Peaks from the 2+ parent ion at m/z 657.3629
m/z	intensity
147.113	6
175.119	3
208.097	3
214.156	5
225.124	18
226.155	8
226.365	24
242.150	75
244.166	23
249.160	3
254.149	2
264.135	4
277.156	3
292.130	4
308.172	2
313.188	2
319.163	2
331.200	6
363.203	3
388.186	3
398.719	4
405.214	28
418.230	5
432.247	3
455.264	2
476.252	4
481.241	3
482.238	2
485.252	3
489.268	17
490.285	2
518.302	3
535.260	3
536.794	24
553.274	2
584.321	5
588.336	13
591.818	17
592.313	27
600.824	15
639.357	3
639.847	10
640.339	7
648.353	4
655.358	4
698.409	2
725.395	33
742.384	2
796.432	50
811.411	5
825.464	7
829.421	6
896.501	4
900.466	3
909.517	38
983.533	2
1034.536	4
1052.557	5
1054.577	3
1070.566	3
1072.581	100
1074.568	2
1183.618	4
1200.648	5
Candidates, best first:
1. IQYLAHVASSPK (0.99)
Formula: C60H96N16O17; Precursor error: -2.0 ppm; Intensity explained: 85%; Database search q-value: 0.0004; Specificity: one end was not made by the enzyme; Residues whose order the peaks leave open: none
Fragment annotation:
147.113	6	y1
175.119	3	?
208.097	3	?
214.156	5	a2
225.124	18	b2-NH3
226.155	8	y2-H2O
226.365	24	?
242.150	75	b2
244.166	23	y2
249.160	3	internal YL-CO
254.149	2	?
264.135	4	internal QY-CO
277.156	3	internal YL
292.130	4	internal QY
308.172	2	internal AHV
313.188	2	y3-H2O
319.163	2	?
331.200	6	y3
363.203	3	y7++
388.186	3	b3-NH3
398.719	4	y8++
405.214	28	b3
418.230	5	y4
432.247	3	?
455.264	2	y9++
476.252	4	internal QYLA
481.241	3	?
482.238	2	?
485.252	3	internal YLAH
489.268	17	y5
490.285	2	?
518.302	3	b4
535.260	3	?
536.794	24	y10++
553.274	2	?
584.321	5	?
588.336	13	y6
591.818	17	y11-H2O++
592.313	27	y11-NH3++
600.824	15	y11++
639.357	3	?
639.847	10	?
640.339	7	?
648.353	4	?
655.358	4	?
698.409	2	?
725.395	33	y7
742.384	2	?
796.432	50	y8
811.411	5	?
825.464	7	b7
829.421	6	?
896.501	4	b8
900.466	3	?
909.517	38	y9
983.533	2	b9
1034.536	4	?
1052.557	5	b10-H2O
1054.577	3	y10-H2O
1070.566	3	b10
1072.581	100	y10
1074.568	2	?
1183.618	4	y11-NH3
1200.648	5	y11

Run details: Sample: Homo sapiens. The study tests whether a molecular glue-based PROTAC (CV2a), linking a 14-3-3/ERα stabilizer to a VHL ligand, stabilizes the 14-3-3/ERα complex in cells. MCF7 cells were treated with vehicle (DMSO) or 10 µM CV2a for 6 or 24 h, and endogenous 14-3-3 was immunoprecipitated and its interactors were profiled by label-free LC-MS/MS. Experimental condition: strain: MCF7; material: cells; extract: pan-14-3-3 immunoprecipitation. The digesting enzyme was trypsin. Fragmentation was carried out by HCD, with Orbitrap Exploris 480 as the instrument.